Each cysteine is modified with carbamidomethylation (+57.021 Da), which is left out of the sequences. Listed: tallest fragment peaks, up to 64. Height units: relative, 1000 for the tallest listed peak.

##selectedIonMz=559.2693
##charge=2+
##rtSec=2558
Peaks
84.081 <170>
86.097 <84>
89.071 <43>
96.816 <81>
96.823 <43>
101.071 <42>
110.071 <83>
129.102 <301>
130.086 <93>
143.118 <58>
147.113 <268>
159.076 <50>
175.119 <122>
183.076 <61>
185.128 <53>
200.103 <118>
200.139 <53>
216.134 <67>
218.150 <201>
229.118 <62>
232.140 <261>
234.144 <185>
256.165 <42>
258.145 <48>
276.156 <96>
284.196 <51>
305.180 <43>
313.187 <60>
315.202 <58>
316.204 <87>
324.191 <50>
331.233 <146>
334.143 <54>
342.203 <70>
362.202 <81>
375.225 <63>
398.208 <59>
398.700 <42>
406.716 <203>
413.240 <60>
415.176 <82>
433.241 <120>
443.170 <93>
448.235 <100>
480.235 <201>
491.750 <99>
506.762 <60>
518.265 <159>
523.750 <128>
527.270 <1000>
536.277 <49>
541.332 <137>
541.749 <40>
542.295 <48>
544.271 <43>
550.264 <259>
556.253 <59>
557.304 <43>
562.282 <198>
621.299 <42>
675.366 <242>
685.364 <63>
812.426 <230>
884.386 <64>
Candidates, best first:
#1 ASM[Oxidation]HLEAGASK - confident
Precursor error: +0.6 ppm | Intensity explained: 65% | Observed mass: 1116.524 Da | Order not shown by the fragments: none
Fragment matches: immonium K-NH3 = 84.081; immonium L/I = 86.097; immonium H = 110.071; y1-H2O = 129.102; y1-NH3 = 130.086; y1 = 147.113; b2 = 159.076; int(AGA) = 200.103; y2-H2O = 216.134; y2 = 234.144; y3 = 305.180; b6-H2O(2+) = 334.143; y4 = 362.202; y8(2+) = 406.716; a4 = 415.176; y5 = 433.241; b4 = 443.170; y9-CH4SO(2+) = 448.235; y9(2+) = 480.235; y10-CH4SO(2+) = 491.750; y10(2+) = 523.750; parent-CH4SO(2+) = 527.270; y6-H2O = 544.271; parent-H2O(2+) = 550.264; b5 = 556.253; y6 = 562.282; b6-CH4SO = 621.299; y7 = 675.366; y8 = 812.426; b9 = 884.386

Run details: The protease here was trypsin. Run on Q Exactive, fragmented with HCD.